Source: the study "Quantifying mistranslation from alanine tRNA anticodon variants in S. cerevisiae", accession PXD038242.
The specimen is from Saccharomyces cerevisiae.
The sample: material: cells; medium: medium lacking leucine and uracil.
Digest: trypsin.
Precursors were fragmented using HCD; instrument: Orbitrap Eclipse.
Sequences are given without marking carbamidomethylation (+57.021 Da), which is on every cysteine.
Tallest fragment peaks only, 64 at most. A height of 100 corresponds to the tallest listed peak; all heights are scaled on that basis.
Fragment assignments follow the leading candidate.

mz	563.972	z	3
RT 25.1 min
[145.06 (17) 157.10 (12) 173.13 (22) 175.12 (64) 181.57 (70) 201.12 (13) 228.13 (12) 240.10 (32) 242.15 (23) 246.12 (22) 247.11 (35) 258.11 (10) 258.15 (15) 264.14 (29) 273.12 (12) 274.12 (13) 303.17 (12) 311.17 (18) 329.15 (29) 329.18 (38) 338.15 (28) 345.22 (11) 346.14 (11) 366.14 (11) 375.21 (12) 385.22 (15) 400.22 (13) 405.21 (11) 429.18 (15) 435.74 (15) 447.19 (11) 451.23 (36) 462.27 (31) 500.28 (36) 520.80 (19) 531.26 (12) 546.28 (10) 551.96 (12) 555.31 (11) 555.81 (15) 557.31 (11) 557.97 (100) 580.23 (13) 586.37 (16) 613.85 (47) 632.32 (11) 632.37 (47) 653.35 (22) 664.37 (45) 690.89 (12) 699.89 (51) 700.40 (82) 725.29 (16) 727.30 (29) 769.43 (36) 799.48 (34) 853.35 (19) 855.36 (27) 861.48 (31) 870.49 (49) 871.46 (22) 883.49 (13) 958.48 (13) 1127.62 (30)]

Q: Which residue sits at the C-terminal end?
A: Arginine, i.e. R.

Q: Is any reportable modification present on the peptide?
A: Yes, specifically acetylation on K7 and acetylation on K10.

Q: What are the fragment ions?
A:
mz,ion
175.12,y1 +R
462.27,y4 +TVS
632.37,y5 +K[Acetyl]
769.43,y6 +H
385.22,y6++
435.74,y7++ +T
520.80,y8++ +K[Acetyl]
1127.62,y9 +S
613.85,y10++ +V
664.37,y11++ +T
699.89,y12++ +A
555.31,y9-H2O++
555.81,y9-NH3++
690.89,y12-H2O++
274.12,b2-H2O
346.14,b3-NH3
447.19,b4-NH3
264.14,a2
557.97,parent-H2O+++
173.13,internal TV-CO
201.12,internal TV
258.15,internal SK[Acetyl]

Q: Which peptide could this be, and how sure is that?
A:
1. QYATVSK[Acetyl]THK[Acetyl]TVSR (confidence 90%)

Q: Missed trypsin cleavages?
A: No.

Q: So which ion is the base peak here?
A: Peak at m/z 557.97, assigned parent-H2O+++: the whole peptide after loss of water.

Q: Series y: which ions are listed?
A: y1, y4, y5, y6, y7, y8, y9, y10, y11 and y12.

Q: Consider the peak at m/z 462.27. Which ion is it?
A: The peak at m/z 462.27 comes from y4, that is, the last 4 residues (TVSR), charge 1+.